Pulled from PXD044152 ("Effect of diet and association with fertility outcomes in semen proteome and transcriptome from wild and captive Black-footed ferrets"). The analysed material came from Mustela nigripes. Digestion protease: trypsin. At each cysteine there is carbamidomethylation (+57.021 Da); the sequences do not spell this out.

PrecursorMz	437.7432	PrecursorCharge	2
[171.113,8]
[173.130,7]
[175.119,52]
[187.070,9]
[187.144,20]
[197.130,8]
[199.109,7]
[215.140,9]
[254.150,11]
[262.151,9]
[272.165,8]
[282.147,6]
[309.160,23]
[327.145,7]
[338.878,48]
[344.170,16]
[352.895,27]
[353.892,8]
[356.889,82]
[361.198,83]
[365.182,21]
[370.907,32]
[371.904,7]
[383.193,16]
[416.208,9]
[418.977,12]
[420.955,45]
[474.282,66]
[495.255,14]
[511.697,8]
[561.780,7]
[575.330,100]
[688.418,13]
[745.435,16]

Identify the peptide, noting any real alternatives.
* EGLTLWR [0.99]

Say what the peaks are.
175.119 is y1, 361.198 is y2, 474.282 is y3, 575.330 is y4, 688.418 is y5, 745.435 is y6, 187.070 is b2, 344.170 is y2-NH3, 282.147 is b3-H2O, 383.193 is b4-H2O, 171.113 is internal GL, 187.144 is internal LT-CO, 197.130 is internal LT-H2O, 215.140 is internal LT

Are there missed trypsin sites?
None present.

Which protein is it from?
A-kinase anchor protein 3 isoform X1 (AKAP3, A0A8U0NL32, Mustela putorius), residues 468 to 474; number of other genes with the same peptide: 1.